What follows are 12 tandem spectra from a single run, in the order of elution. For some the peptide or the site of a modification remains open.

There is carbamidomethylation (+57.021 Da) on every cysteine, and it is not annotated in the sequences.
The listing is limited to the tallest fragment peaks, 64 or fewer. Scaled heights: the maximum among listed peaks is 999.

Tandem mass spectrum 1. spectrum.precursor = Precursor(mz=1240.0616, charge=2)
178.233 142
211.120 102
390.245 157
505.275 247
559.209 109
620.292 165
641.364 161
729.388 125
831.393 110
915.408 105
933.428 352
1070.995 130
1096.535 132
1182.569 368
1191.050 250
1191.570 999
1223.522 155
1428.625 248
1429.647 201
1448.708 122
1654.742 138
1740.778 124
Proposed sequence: KLAAGAESPQPASGNS(+79.97)PSEDDRSK
Certainty: strong
Other possibilities: KLAAGAESPQPAS(+79.97)GNSPSEDDRSK [very weak]
PTMs: phosphorylation on S16
Precursor error: +2.5 ppm
Matched intensity: 42%
Neutral mass: 2478.109 Da
Peak annotations (best match):
178.233 142 [?]
211.120 102 [?]
390.245 157 [y3+]
505.275 247 [y4+]
559.209 109 [?]
620.292 165 [y5+]
641.364 161 [b7+]
729.388 125 [?]
831.393 110 [?]
915.408 105 [y8-H2O+]
933.428 352 [y8+]
1070.995 130 [?]
1096.535 132 [?]
1182.569 368 [?]
1191.050 250 [precursor-H3PO4++]
1191.570 999 [?]
1223.522 155 [?]
1428.625 248 [y14-H3PO4+]
1429.647 201 [?]
1448.708 122 [b16-H3PO4+]
1654.742 138 [?]
1740.778 124 [y17-H3PO4+]

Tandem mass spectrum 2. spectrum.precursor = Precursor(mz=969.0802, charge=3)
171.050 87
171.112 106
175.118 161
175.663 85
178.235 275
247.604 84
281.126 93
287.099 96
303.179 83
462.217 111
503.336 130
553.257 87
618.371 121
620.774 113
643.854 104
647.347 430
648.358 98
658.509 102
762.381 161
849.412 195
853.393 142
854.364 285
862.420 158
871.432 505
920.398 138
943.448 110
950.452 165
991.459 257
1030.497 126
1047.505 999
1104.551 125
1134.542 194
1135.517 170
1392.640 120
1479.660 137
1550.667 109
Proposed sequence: QQNSGRMS(+79.97)PMGTASGSNSPTSDSASVQR
Certainty: moderate
Other possibilities: QQNS(+79.97)GRMSPMGTASGSNSPTSDSASVQR [very weak]
Neutral mass: 2904.219 Da
Peak annotations (best match):
171.050 87 [?]
171.112 106 [?]
175.118 161 [y1+]
175.663 85 [?]
178.235 275 [?]
247.604 84 [?]
281.126 93 [?]
287.099 96 [?]
303.179 83 [y2+]
462.217 111 [?]
503.336 130 [?]
553.257 87 [?]
618.371 121 [?]
620.774 113 [?]
643.854 104 [?]
647.347 430 [y6+]
648.358 98 [?]
658.509 102 [?]
762.381 161 [y7+]
849.412 195 [y8+]
853.393 142 [?]
854.364 285 [?]
862.420 158 [?]
871.432 505 [?]
920.398 138 [y19++]
943.448 110 [?]
950.452 165 [y9+]
991.459 257 [?]
1030.497 126 [y10-NH3+]
1047.505 999 [y10+]
1104.551 125 [?]
1134.542 194 [y11+]
1135.517 170 [?]
1392.640 120 [y14+]
1479.660 137 [y15+]
1550.667 109 [?]

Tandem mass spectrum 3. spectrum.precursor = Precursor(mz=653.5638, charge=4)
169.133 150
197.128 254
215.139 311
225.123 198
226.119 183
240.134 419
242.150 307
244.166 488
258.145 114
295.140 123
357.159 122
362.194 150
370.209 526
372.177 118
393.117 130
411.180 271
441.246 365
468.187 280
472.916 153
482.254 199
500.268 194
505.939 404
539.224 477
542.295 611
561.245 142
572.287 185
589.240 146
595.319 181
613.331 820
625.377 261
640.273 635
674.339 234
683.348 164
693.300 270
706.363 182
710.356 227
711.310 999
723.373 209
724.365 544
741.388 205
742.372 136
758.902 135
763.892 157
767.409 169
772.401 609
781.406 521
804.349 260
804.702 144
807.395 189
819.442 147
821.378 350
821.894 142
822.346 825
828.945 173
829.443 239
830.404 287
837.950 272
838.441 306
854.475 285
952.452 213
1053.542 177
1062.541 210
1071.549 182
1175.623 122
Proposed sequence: ELEKPMQSKPQS(+79.97)PVIQATAGS(+79.97)PK
Certainty: moderate
Other possibilities: ELEKPMQS(+79.97)KPQSPVIQATAGS(+79.97)PK [very weak]
Neutral mass: 2610.226 Da
Peak annotations (best match):
169.133 150 [internal PV-CO]
197.128 254 [internal PV]
215.139 311 [a2+]
225.123 198 [b2-H2O+]
226.119 183 [internal PQ]
240.134 419 [internal EK-H2O]
242.150 307 [internal IQ]
244.166 488 [y2+]
258.145 114 [internal EK]
295.140 123 [?]
357.159 122 [internal PMQ]
362.194 150 [?]
370.209 526 [y4-H3PO4+]
372.177 118 [b3+]
393.117 130 [internal PQS(+79.97)]
411.180 271 [y8-H2O++]
441.246 365 [y5-H3PO4+]
468.187 280 [y4+]
472.916 153 [?]
482.254 199 [?]
500.268 194 [b4+]
505.939 404 [?]
539.224 477 [y5+]
542.295 611 [y6-H3PO4+]
561.245 142 [?]
572.287 185 [internal PMQSK]
589.240 146 [internal PQS(+79.97)PV]
595.319 181 [?]
613.331 820 [y7-H3PO4+]
625.377 261 [?]
640.273 635 [y6+]
674.339 234 [?]
683.348 164 [b12-H3PO4++]
693.300 270 [y7-H2O+]
706.363 182 [?]
710.356 227 [b6-H2O+]
711.310 999 [y7+]
723.373 209 [?]
724.365 544 [?]
741.388 205 [y8-H3PO4+]
742.372 136 [?]
758.902 135 [?]
763.892 157 [?]
767.409 169 [?]
772.401 609 [?]
781.406 521 [b14-H3PO4++]
804.349 260 [?]
804.702 144 [?]
807.395 189 [?]
819.442 147 [?]
821.378 350 [?]
821.894 142 [?]
822.346 825 [y8-NH3+]
828.945 173 [?]
829.443 239 [?]
830.404 287 [b14++]
837.950 272 [b15-H3PO4++]
838.441 306 [?]
854.475 285 [y9-H3PO4+]
952.452 213 [y9+]
1053.542 177 [b9-H2O+]
1062.541 210 [?]
1071.549 182 [b9+]
1175.623 122 [?]

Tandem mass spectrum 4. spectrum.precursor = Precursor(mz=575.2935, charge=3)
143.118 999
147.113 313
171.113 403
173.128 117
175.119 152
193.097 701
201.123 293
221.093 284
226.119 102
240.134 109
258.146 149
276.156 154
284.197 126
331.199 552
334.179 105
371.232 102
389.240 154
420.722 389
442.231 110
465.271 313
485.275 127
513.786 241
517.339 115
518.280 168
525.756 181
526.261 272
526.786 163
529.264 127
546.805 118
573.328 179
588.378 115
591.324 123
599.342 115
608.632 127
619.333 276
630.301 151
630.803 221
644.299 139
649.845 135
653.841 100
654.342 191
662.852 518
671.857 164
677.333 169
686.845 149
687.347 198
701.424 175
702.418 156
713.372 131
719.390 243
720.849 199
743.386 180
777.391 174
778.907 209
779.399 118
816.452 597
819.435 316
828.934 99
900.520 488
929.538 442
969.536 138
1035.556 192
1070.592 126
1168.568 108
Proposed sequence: GLLSGQTS(+79.97)PTNAKLEK
Certainty: very strong
PTMs: phosphorylation on S8
Precursor error: +1.9 ppm
Matched intensity: 35%
Neutral mass: 1722.859 Da
Peak annotations:
143.118 999 [a2+]
147.113 313 [y1+]
171.113 403 [b2+]
173.128 117 [?]
175.119 152 [?]
193.097 701 [?]
201.123 293 [?]
221.093 284 [?]
226.119 102 [?]
240.134 109 [?]
258.146 149 [y2-H2O+]
276.156 154 [y2+]
284.197 126 [b3+]
331.199 552 [?]
334.179 105 [?]
371.232 102 [b4+]
389.240 154 [y3+]
420.722 389 [?]
442.231 110 [?]
465.271 313 [?]
485.275 127 [y9-H3PO4++]
513.786 241 [?]
517.339 115 [y4+]
518.280 168 [?]
525.756 181 [y9-NH3++]
526.261 272 [?]
526.786 163 [?]
529.264 127 [?]
546.805 118 [?]
573.328 179 [?]
588.378 115 [y5+]
591.324 123 [?]
599.342 115 [?]
608.632 127 [?]
619.333 276 [b13-H3PO4++]
630.301 151 [?]
630.803 221 [?]
644.299 139 [?]
649.845 135 [?]
653.841 100 [?]
654.342 191 [?]
662.852 518 [?]
671.857 164 [y13-H3PO4++]
677.333 169 [y12++]
686.845 149 [?]
687.347 198 [?]
701.424 175 [?]
702.418 156 [y6+]
713.372 131 [?]
719.390 243 [?]
720.849 199 [y13++]
743.386 180 [?]
777.391 174 [y14++]
778.907 209 [?]
779.399 118 [?]
816.452 597 [?]
819.435 316 [?]
828.934 99 [?]
900.520 488 [y8+]
929.538 442 [?]
969.536 138 [y9-H3PO4+]
1035.556 192 [?]
1070.592 126 [y10-H3PO4+]
1168.568 108 [y10+]
Likely co-fragmented peptide: GYLDKLEPSK/2 at m/z 575.31, with 221.09 [b2+], 331.20 [y3+], 334.18 [b3+], 573.33 [y5+], 701.42 [y6+], 816.45 [y7+], 819.44 [b7+], 929.54 [y8+]

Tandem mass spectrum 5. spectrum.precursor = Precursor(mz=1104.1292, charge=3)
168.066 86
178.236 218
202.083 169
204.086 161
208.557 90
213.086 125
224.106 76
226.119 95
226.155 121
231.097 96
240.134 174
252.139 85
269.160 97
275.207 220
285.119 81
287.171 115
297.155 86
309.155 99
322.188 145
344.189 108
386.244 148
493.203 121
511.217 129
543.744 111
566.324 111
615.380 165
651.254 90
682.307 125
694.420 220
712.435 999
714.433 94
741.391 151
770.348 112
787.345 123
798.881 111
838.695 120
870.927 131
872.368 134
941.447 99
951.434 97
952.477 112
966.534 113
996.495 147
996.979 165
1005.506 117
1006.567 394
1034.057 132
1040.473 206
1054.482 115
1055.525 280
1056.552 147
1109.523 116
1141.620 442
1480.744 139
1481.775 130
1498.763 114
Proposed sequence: GGSLGCQTETDPDTQS(+79.97)PPYMGATS(+79.97)PPKDKK
Certainty: weak
Other possibilities: GGSLGCQTET(+79.97)DPDTQSPPYMGATS(+79.97)PPKDKK [very weak]
Neutral mass: 3309.366 Da
Peak annotations (best match):
168.066 86 [?]
178.236 218 [?]
202.083 169 [b3+]
204.086 161 [?]
208.557 90 [?]
213.086 125 [?]
224.106 76 [?]
226.119 95 [?]
226.155 121 [?]
231.097 96 [?]
240.134 174 [?]
252.139 85 [?]
269.160 97 [?]
275.207 220 [y2+]
285.119 81 [?]
287.171 115 [?]
297.155 86 [b4-H2O+]
309.155 99 [?]
322.188 145 [?]
344.189 108 [?]
386.244 148 [?]
493.203 121 [?]
511.217 129 [?]
543.744 111 [?]
566.324 111 [?]
615.380 165 [y5+]
651.254 90 [?]
682.307 125 [?]
694.420 220 [y6-H2O+]
712.435 999 [y6+]
714.433 94 [?]
741.391 151 [?]
770.348 112 [?]
787.345 123 [?]
798.881 111 [y14++]
838.695 120 [?]
870.927 131 [?]
872.368 134 [b9-H2O+]
941.447 99 [?]
951.434 97 [?]
952.477 112 [?]
966.534 113 [?]
996.495 147 [?]
996.979 165 [?]
1005.506 117 [?]
1006.567 394 [?]
1034.057 132 [?]
1040.473 206 [?]
1054.482 115 [?]
1055.525 280 [?]
1056.552 147 [?]
1109.523 116 [?]
1141.620 442 [?]
1480.744 139 [?]
1481.775 130 [?]
1498.763 114 [y14-H3PO4+]

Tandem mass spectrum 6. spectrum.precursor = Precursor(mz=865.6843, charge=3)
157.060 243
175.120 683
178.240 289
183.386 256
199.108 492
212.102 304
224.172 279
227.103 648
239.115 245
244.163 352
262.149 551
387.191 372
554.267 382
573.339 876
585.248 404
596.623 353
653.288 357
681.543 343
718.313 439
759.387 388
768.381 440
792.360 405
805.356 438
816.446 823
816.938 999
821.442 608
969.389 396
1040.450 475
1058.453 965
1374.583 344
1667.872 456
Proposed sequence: HTGMASIDSSAPETTS(+79.97)DSS(+79.97)PTLSR
Certainty: very weak
Other possibilities: HTGMASIDSSAPETTSDS(+79.97)S(+79.97)PTLSR [very weak]; HTGMASIDSSAPETT(+79.97)SDSS(+79.97)PTLSR [very weak]; HTGMASIDSSAPET(+79.97)TSDSS(+79.97)PTLSR [very weak]
Neutral mass: 2594.031 Da
Peak annotations (best match):
157.060 243 [?]
175.120 683 [y1+]
178.240 289 [?]
183.386 256 [?]
199.108 492 [?]
212.102 304 [?]
224.172 279 [?]
227.103 648 [?]
239.115 245 [b2+]
244.163 352 [?]
262.149 551 [y2+]
387.191 372 [internal ASID]
554.267 382 [?]
573.339 876 [y5+]
585.248 404 [b6+]
596.623 353 [?]
653.288 357 [?]
681.543 343 [?]
718.313 439 [?]
759.387 388 [?]
768.381 440 [?]
792.360 405 [?]
805.356 438 [?]
816.446 823 [?]
816.938 999 [?]
821.442 608 [?]
969.389 396 [?]
1040.450 475 [b11-H2O+]
1058.453 965 [b11+]
1374.583 344 [?]
1667.872 456 [?]

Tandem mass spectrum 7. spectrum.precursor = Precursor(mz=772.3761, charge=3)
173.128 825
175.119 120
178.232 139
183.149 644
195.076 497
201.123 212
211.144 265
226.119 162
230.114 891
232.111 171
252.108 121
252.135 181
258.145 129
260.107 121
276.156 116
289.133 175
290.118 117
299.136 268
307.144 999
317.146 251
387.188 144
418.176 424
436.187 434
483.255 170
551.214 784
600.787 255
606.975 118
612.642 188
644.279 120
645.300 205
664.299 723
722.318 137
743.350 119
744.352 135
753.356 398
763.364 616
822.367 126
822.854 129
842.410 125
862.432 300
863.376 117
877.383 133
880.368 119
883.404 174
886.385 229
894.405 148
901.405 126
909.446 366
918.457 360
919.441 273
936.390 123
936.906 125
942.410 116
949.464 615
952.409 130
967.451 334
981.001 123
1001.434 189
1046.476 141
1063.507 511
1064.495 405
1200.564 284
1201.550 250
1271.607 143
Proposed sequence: no peptide assigned
Neutral mass: 2314.106 Da

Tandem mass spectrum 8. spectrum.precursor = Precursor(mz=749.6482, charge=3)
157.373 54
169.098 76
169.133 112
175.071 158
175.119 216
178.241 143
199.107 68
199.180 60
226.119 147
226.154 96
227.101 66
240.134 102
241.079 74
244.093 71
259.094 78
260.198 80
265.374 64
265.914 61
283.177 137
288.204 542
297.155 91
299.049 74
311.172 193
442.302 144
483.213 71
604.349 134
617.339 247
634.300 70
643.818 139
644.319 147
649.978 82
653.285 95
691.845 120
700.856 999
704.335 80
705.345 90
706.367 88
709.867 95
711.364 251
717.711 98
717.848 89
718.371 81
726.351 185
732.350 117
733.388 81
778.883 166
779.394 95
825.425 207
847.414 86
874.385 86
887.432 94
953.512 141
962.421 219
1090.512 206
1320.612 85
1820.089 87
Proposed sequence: SSS(+79.97)DTST(+79.97)PEELKVHEGDLR
Certainty: very weak
Other possibilities: SSSDTS(+79.97)T(+79.97)PEELKVHEGDLR [very weak]; SSS(+79.97)DTS(+79.97)TPEELKVHEGDLR [very weak]; SSS(+79.97)DT(+79.97)STPEELKVHEGDLR [very weak]
Neutral mass: 2245.923 Da
Peak annotations (best match):
157.373 54 [?]
169.098 76 [?]
169.133 112 [?]
175.071 158 [b2+]
175.119 216 [y1+]
178.241 143 [?]
199.107 68 [?]
199.180 60 [?]
226.119 147 [?]
226.154 96 [?]
227.101 66 [?]
240.134 102 [?]
241.079 74 [?]
244.093 71 [b3-H3PO4+]
259.094 78 [?]
260.198 80 [?]
265.374 64 [?]
265.914 61 [?]
283.177 137 [?]
288.204 542 [y2+]
297.155 91 [?]
299.049 74 [?]
311.172 193 [?]
442.302 144 [?]
483.213 71 [?]
604.349 134 [?]
617.339 247 [?]
634.300 70 [?]
643.818 139 [?]
644.319 147 [?]
649.978 82 [?]
653.285 95 [?]
691.845 120 [?]
700.856 999 [?]
704.335 80 [?]
705.345 90 [?]
706.367 88 [?]
709.867 95 [?]
711.364 251 [y12++]
717.711 98 [?]
717.848 89 [?]
718.371 81 [?]
726.351 185 [y6+]
732.350 117 [?]
733.388 81 [?]
778.883 166 [?]
779.394 95 [?]
825.425 207 [y7+]
847.414 86 [?]
874.385 86 [?]
887.432 94 [?]
953.512 141 [y8+]
962.421 219 [?]
1090.512 206 [?]
1320.612 85 [?]
1820.089 87 [?]

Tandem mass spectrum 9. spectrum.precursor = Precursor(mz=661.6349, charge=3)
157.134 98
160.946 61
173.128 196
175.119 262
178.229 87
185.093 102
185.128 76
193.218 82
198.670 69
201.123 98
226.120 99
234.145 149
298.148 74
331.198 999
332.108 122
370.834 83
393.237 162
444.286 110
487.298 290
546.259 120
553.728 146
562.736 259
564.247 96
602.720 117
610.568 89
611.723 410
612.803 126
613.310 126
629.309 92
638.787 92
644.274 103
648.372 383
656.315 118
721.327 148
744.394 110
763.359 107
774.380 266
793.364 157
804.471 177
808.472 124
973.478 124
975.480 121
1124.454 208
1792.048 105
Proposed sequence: RVHSDS(+79.97)ETDDIGFIPSK
Certainty: weak
Other possibilities: RVHS(+79.97)DSETDDIGFIPSK [very weak]; RVHSDSET(+79.97)DDIGFIPSK [very weak]
Neutral mass: 1981.883 Da
Peak annotations (best match):
157.134 98 [?]
160.946 61 [?]
173.128 196 [?]
175.119 262 [?]
178.229 87 [?]
185.093 102 [internal PS]
185.128 76 [?]
193.218 82 [?]
198.670 69 [?]
201.123 98 [?]
226.120 99 [?]
234.145 149 [y2+]
298.148 74 [b5++]
331.198 999 [y3+]
332.108 122 [internal TDD]
370.834 83 [?]
393.237 162 [b3+]
444.286 110 [y4+]
487.298 290 [?]
546.259 120 [?]
553.728 146 [?]
562.736 259 [b10-H3PO4++]
564.247 96 [?]
602.720 117 [b10-H2O++]
610.568 89 [?]
611.723 410 [b10++]
612.803 126 [?]
613.310 126 [?]
629.309 92 [?]
638.787 92 [?]
644.274 103 [?]
648.372 383 [y6+]
656.315 118 [?]
721.327 148 [b13-H3PO4++]
744.394 110 [?]
763.359 107 [?]
774.380 266 [?]
793.364 157 [b7-H3PO4+]
804.471 177 [?]
808.472 124 [?]
973.478 124 [?]
975.480 121 [?]
1124.454 208 [b10-H3PO4+]
1792.048 105 [?]

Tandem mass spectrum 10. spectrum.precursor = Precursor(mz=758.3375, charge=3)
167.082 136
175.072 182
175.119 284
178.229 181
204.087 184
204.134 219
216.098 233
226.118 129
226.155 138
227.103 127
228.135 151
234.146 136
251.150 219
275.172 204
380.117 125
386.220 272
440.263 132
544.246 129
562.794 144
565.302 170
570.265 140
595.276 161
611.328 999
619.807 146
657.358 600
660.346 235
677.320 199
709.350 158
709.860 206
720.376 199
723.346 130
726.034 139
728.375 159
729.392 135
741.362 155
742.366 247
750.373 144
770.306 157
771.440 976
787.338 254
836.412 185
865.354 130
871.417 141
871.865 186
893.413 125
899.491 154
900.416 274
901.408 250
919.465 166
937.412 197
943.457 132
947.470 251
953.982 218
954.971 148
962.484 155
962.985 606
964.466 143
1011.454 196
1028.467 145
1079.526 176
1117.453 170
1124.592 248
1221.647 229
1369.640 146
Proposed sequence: SSSS(+79.97)PQHLNVQQLQDM(+15.99)YSK
Certainty: moderate
Other possibilities: SSS(+79.97)SPQHLNVQQLQDM(+15.99)YSK [very weak]
Neutral mass: 2271.991 Da
Peak annotations (best match):
167.082 136 [?]
175.072 182 [b2+]
175.119 284 [?]
178.229 181 [?]
204.087 184 [?]
204.134 219 [?]
216.098 233 [?]
226.118 129 [?]
226.155 138 [?]
227.103 127 [?]
228.135 151 [?]
234.146 136 [y2+]
251.150 219 [?]
275.172 204 [?]
380.117 125 [?]
386.220 272 [?]
440.263 132 [?]
544.246 129 [y4+]
562.794 144 [?]
565.302 170 [?]
570.265 140 [y9-NH3++]
595.276 161 [y5-CH4SO+]
611.328 999 [?]
619.807 146 [?]
657.358 600 [?]
660.346 235 [?]
677.320 199 [?]
709.350 158 [?]
709.860 206 [?]
720.376 199 [?]
723.346 130 [?]
726.034 139 [?]
728.375 159 [?]
729.392 135 [?]
741.362 155 [?]
742.366 247 [?]
750.373 144 [?]
770.306 157 [y6-NH3+]
771.440 976 [?]
787.338 254 [y6+]
836.412 185 [y7-CH4SO+]
865.354 130 [?]
871.417 141 [?]
871.865 186 [?]
893.413 125 [?]
899.491 154 [?]
900.416 274 [y7+]
901.408 250 [?]
919.465 166 [?]
937.412 197 [?]
943.457 132 [?]
947.470 251 [?]
953.982 218 [?]
954.971 148 [?]
962.484 155 [?]
962.985 606 [?]
964.466 143 [?]
1011.454 196 [y8-NH3+]
1028.467 145 [y8+]
1079.526 176 [?]
1117.453 170 [b10+]
1124.592 248 [?]
1221.647 229 [?]
1369.640 146 [y11+]

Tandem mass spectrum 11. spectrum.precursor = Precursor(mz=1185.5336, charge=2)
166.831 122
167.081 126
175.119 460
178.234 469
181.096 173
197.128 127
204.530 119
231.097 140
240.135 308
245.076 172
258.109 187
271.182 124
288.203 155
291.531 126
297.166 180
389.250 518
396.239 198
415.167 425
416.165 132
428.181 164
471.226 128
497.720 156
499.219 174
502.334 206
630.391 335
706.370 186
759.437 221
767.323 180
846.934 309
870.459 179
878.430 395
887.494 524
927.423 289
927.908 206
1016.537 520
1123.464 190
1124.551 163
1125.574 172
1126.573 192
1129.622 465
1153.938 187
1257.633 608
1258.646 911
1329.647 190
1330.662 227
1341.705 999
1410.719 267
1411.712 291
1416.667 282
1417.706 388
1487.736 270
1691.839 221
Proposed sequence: ETTGGAPTM(+15.99)S(+79.97)PDLEQEQLTIR
Certainty: strong
PTMs: oxidation on M9 and phosphorylation on S10
Precursor error: +2.9 ppm
Matched intensity: 45%
Neutral mass: 2369.053 Da
Peak annotations:
166.831 122 [?]
167.081 126 [?]
175.119 460 [y1+]
178.234 469 [?]
181.096 173 [?]
197.128 127 [?]
204.530 119 [?]
231.097 140 [b2+]
240.135 308 [?]
245.076 172 [?]
258.109 187 [internal EQ]
271.182 124 [?]
288.203 155 [y2+]
291.531 126 [?]
297.166 180 [?]
389.250 518 [y3+]
396.239 198 [?]
415.167 425 [?]
416.165 132 [?]
428.181 164 [b5-H2O+]
471.226 128 [?]
497.720 156 [?]
499.219 174 [b6-H2O+]
502.334 206 [y4+]
630.391 335 [y5+]
706.370 186 [?]
759.437 221 [y6+]
767.323 180 [?]
846.934 309 [?]
870.459 179 [y7-NH3+]
878.430 395 [y15-H3PO4++]
887.494 524 [y7+]
927.423 289 [y15++]
927.908 206 [?]
1016.537 520 [y8+]
1123.464 190 [?]
1124.551 163 [?]
1125.574 172 [?]
1126.573 192 [?]
1129.622 465 [y9+]
1153.938 187 [?]
1257.633 608 [?]
1258.646 911 [?]
1329.647 190 [?]
1330.662 227 [?]
1341.705 999 [y11+]
1410.719 267 [y12-H3PO4+]
1411.712 291 [y12-H3PO4+ isotope]
1416.667 282 [?]
1417.706 388 [?]
1487.736 270 [?]
1691.839 221 [?]

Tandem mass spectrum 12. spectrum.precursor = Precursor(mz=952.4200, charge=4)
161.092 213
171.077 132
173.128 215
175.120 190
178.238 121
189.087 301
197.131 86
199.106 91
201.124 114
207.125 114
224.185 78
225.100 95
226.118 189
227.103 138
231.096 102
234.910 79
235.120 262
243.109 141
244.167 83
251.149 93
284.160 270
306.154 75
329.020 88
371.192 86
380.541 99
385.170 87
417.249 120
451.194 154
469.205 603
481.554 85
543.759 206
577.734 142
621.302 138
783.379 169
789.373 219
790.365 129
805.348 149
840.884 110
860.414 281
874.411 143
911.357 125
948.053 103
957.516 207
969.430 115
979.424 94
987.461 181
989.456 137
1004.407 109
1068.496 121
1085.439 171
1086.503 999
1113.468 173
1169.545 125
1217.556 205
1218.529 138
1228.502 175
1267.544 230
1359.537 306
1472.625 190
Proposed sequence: TSLSLDAPHPSS(+79.97)PNSDNVGQLHIMDYNETHPEHS
Certainty: weak
Other possibilities: TSLS(+79.97)LDAPHPSSPNSDNVGQLHIMDYNETHPEHS [very weak]; TS(+79.97)LSLDAPHPSSPNSDNVGQLHIMDYNETHPEHS [very weak]; TSLSLDAPHPS(+79.97)SPNSDNVGQLHIMDYNETHPEHS [very weak]
Neutral mass: 3805.651 Da
Peak annotations (best match):
161.092 213 [a2+]
171.077 132 [b2-H2O+]
173.128 215 [?]
175.120 190 [?]
178.238 121 [?]
189.087 301 [b2+]
197.131 86 [?]
199.106 91 [?]
201.124 114 [?]
207.125 114 [?]
224.185 78 [?]
225.100 95 [y2-H2O+]
226.118 189 [?]
227.103 138 [?]
231.096 102 [?]
234.910 79 [?]
235.120 262 [?]
243.109 141 [y2+]
244.167 83 [?]
251.149 93 [?]
284.160 270 [b3-H2O+]
306.154 75 [?]
329.020 88 [?]
371.192 86 [b4-H2O+]
380.541 99 [?]
385.170 87 [?]
417.249 120 [?]
451.194 154 [y4-H2O+]
469.205 603 [y4+]
481.554 85 [?]
543.759 206 [?]
577.734 142 [?]
621.302 138 [?]
783.379 169 [?]
789.373 219 [?]
790.365 129 [?]
805.348 149 [y13++]
840.884 110 [?]
860.414 281 [b24+++]
874.411 143 [?]
911.357 125 [?]
948.053 103 [?]
957.516 207 [?]
969.430 115 [?]
979.424 94 [?]
987.461 181 [?]
989.456 137 [?]
1004.407 109 [?]
1068.496 121 [?]
1085.439 171 [?]
1086.503 999 [?]
1113.468 173 [y9+]
1169.545 125 [?]
1217.556 205 [?]
1218.529 138 [?]
1228.502 175 [y10+]
1267.544 230 [y22++]
1359.537 306 [y11+]
1472.625 190 [y12+]

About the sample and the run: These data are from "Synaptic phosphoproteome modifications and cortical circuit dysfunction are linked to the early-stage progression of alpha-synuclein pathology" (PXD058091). Species: Mus musculus. Conditions of this sample: strain: C57; material: sensorimotor cortex homogenate; treatment: monomeric alpha-synuclein (control); time: 3 months post-injection; extract: phosphopeptide enrichment (PolyMAC). The digesting enzyme was trypsin. The peptide ions were fragmented by HCD; the mass spectrometer was Orbitrap Fusion Lumos.